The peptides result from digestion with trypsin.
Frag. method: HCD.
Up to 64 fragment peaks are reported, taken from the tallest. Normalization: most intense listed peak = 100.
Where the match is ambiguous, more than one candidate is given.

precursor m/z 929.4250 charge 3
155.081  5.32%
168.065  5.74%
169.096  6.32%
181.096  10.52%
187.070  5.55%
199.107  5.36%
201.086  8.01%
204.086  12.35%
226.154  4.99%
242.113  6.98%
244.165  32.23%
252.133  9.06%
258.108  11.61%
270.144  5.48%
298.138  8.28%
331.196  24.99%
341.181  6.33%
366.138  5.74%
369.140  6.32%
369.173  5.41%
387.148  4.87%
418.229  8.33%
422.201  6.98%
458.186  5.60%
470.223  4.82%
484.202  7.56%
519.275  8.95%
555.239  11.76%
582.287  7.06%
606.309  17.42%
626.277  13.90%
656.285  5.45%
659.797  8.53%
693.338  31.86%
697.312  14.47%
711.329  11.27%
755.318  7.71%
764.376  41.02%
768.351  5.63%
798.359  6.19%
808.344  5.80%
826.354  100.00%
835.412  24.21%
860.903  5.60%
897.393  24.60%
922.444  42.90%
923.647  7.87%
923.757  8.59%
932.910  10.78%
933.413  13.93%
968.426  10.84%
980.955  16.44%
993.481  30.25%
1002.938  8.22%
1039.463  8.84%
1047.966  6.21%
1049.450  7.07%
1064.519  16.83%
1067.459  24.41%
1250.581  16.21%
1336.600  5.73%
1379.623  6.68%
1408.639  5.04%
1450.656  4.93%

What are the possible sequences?
APAEGEAAEPGSPTAAEGEAASAASSTSSPK (99%)

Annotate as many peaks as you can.
b9 = 826.354 | y10 = 922.444 | y8 = 764.376 | y2 = 244.165 | y7 = 693.338 | y11 = 993.481 | y3 = 331.196 | b12 = 1067.459 | y9 = 835.412 | y6 = 606.309 | y12 = 1064.519 | y22^2+ = 980.955 | y14 = 1250.581 | b8 = 697.312 | b7 = 626.277 | b6 = 555.239 | AEG internal = 258.108 | PT-H2O internal = 181.096 | PTA-H2O internal = 252.133 | y5 = 519.275 | a12 = 1039.463 | y4 = 418.229 | PAE internal = 298.138 | AE internal = 201.086 | PAEGE internal = 484.202 | b12-H2O = 1049.450 | PGS internal = 242.113 | y15 = 1379.623 | a4 = 341.181 | b2 = 169.096 | a9 = 798.359 | b9-H2O = 808.344 | b15 = 1336.600 | EG internal = 187.070 | PTA internal = 270.144 | b4 = 369.173 | PT internal = 199.107 | PG internal = 155.081 | y2-H2O = 226.154 | y16 = 1450.656 | AEGE internal = 387.148 | PTAAE internal = 470.223

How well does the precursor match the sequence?
The deviation from the calculated m/z of 929.4248 is +0.2 ppm.

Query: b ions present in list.
b2, b4, b6, b7, b8, b9, b12 and b15.

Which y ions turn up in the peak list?
y2, y3, y4, y5, y6, y7, y8, y9, y10, y11, y12, y14, y15, y16 and y22.

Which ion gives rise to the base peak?
m/z 826.354 is labelled b9, which refers to the first 9 residues (APAEGEAAE), charge 1+.